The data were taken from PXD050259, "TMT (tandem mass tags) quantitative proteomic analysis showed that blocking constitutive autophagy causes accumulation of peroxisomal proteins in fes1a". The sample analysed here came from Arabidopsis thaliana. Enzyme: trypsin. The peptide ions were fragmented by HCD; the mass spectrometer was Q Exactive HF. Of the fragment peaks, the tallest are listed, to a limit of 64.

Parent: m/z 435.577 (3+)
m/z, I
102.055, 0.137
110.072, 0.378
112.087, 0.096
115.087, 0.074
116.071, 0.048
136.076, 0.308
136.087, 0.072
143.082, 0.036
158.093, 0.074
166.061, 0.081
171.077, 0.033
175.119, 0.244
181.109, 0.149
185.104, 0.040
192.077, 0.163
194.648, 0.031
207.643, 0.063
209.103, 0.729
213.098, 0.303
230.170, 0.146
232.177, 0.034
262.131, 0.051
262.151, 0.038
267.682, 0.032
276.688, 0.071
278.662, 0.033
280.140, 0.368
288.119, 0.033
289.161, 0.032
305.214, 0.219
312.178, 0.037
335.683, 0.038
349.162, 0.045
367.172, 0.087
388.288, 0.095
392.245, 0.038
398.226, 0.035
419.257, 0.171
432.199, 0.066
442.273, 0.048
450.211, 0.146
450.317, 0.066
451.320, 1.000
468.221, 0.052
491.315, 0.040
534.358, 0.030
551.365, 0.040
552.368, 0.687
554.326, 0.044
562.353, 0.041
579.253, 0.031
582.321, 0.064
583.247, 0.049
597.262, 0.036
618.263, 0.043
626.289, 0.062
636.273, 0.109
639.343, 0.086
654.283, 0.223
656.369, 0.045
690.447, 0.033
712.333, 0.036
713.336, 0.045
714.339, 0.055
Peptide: AHASTEGVTK[TMTpro]
Confidence in the match: 99%
PTMs: a TMTpro tag on K10 | Formula: C49[13C]7H94N14[15N]2O19 | Monoisotopic mass: 1303.7057 Da | Intensity explained: 62% | Bond coverage: 8 of 9 | Measured neutral mass: 1303.709 Da
Fragment assignments:
102.06: immonium E
110.07: immonium H
181.11: a2
209.10: b2
262.13: b3-H2O
267.68: y2-H2O++
276.69: y2++
280.14: b3
288.12: internal TEG
305.21: intact tag
349.16: b4-H2O
367.17: b4
419.26: y5++
450.21: b5-H2O
451.32: y1
468.22: b5
534.36: y2-H2O
552.37: y2
579.25: b6-H2O
597.26: b6
626.29: a7
636.27: b7-H2O
654.28: b7
690.45: y4-H2O